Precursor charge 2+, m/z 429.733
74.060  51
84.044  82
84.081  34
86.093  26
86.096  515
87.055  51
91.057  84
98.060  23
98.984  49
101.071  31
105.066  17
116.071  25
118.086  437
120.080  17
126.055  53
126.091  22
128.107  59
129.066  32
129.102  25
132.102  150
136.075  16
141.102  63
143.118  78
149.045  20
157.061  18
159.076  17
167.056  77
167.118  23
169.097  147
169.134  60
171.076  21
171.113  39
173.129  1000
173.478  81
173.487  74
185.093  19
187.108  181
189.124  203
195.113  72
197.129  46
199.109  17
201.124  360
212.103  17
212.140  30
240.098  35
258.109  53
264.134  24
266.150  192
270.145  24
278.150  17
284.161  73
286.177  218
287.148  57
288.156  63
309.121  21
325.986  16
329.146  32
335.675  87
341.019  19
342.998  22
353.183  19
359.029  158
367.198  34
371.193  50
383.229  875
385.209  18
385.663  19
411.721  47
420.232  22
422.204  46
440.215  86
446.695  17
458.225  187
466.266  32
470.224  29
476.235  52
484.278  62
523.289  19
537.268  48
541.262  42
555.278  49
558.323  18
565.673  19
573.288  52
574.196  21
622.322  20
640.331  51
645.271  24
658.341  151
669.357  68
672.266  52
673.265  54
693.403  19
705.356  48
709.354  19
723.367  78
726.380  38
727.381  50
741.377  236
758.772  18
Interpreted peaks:
* 173.129 = a2
* 383.229 = y4
* 86.096 = imm L/I
* 118.086 = y1
* 201.124 = b2
* 741.377 = b8
* 286.177 = y3
* 189.124 = y2
* 266.150 = int(PPA)
* 458.225 = b5-18
* 658.341 = y7
* 169.097 = int(PA)
* 723.367 = b8-18
* 195.113 = int(PP)
* 288.156 = b3
* 141.102 = int(PA-28)
* 484.278 = y5
* 476.235 = b5
* 573.288 = b6
* 640.331 = y7-18
* 74.060 = imm T
* 555.278 = b6-18
* 171.113 = y2-18
* 367.198 = int(TPPA)
* 466.266 = y5-18
* 270.145 = b3-18
* 167.118 = int(PP-28)
* 199.109 = int(TP)
Proposed peptide: SISSTPPAV, 99%
Modifications: none
Elemental formula: C37H63N9O14
Theoretical neutral mass: 857.4494 Da
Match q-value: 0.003
From protein: Golgi reassembly-stacking protein 2 (GORASP2, Q9H8Y8)
Species: Homo sapiens
Precursor neutral mass: 857.451 Da
Order not fixed by the main ion series: S1-I2

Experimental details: Taxon: Homo sapiens. Recorded for this sample: run type: fraction series; strain: SK-N-MC expressing HLA-A*02:01; material: cells; health: Ewing sarcoma; treatment: interferon gamma; dose: 100 IU/mL; time: 24 h; extract: HLA class I peptides (bb7.2 immunoprecipitation); fraction: 2. The peptides under study were measured in the absence of a protease digestion step. Note that the data were acquired on Orbitrap Fusion with HCD fragmentation.